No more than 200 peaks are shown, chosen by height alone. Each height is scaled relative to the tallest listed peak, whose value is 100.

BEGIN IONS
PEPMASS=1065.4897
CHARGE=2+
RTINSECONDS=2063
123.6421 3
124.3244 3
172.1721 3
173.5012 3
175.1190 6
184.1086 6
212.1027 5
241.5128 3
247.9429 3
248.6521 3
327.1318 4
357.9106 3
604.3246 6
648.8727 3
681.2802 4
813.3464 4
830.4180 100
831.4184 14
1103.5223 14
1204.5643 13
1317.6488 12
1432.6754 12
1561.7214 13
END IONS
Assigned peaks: 175.1190 [y1] | 604.3246 [y5] | 830.4180 [y7] | 1103.5223 [y10] | 1204.5643 [y11] | 1317.6488 [y12] | 1432.6754 [y13] | 1561.7214 [y14] | 212.1027 [b2] | 327.1318 [b3] | 813.3464 [b7] | 681.2802 [b6-NH3] | 184.1086 [a2] | 831.4184 [y7 13C]
Proposed peptides:
1. (+26)-NADNKEDLTSADPEGQIMR [90%]
PTMs: an acetaldehyde adduct on the N-terminus
Intensity explained: 89%
Bond coverage: 10 of 18
Source protein: Glycophorin-binding protein 130 (GBP130, Q8I6U8)
Neutral mass: 2128.965 Da

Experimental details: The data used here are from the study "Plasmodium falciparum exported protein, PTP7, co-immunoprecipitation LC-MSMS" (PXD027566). Origin (species): Plasmodium falciparum 3D7. Sample conditions: material: infected red blood cells, mid-trophozoite stage; genotype: PTP7-GFP endogenous tag; treatment: GFP-Trap pull-down of PTP7-GFP; time: mid-trophozoite stage; medium: RPMI 1640 with human serum and AlbuMAX II, human red blood cells; extract: co-immunoprecipitation eluate (GFP-Trap). The proteins underwent trypsin digestion. Instrument: Q Exactive HF.